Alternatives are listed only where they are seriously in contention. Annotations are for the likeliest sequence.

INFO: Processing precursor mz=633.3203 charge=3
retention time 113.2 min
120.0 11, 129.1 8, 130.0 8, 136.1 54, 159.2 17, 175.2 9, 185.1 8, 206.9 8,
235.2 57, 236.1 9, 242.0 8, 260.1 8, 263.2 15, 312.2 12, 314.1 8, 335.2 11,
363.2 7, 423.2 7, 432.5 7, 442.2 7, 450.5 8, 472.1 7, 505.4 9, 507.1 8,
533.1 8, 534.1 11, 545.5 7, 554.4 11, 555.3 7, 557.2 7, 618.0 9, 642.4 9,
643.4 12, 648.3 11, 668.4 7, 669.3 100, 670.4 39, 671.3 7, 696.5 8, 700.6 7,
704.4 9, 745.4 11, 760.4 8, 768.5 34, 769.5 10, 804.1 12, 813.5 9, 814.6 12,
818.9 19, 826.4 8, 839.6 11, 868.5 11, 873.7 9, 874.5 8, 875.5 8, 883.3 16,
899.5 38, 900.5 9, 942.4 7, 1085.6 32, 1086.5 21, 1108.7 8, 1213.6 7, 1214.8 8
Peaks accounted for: 175.2 -> y1+ +R; 312.2 -> y2+ +H; 669.3 -> y5+ +PFL; 335.2 -> y5++; 768.5 -> y6+ +V; 899.5 -> y7+ +M; 450.5 -> y7++; 1085.6 -> y8+ +W; 1213.6 -> y9+ +Q; 818.9 -> y13++; 263.2 -> b2+ +YV; 813.5 -> b7+; 554.4 -> y4-H2O+; 235.2 -> a2+; 423.2 -> a4+; 120.0 -> imm(F); 136.1 -> imm(Y); 159.2 -> imm(W); 670.4 -> y5+ iso1; 769.5 -> y6+ iso1; 900.5 -> y7+ iso1; 1086.5 -> y8+ iso1
First choice: YVTSAYQWMVPFLHR [99%]
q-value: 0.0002 | From protein: NBAS subunit of NRZ tethering complex (NBAS, A2RRP1) | Location: 927-941 | Species: Homo sapiens | Measured neutral mass: 1896.939 Da | Stretches of unproven order: Y1-V2, T3-Y6, P11-L13

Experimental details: The sample derives from Homo sapiens. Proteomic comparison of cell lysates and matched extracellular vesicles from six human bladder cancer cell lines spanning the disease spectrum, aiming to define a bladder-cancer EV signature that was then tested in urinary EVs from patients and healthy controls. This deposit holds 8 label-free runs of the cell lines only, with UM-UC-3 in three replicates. The digesting enzyme was trypsin. Measured on Orbitrap Eclipse (HCD). Low-resolution MS/MS; allow 0.5 m/z on fragment masses.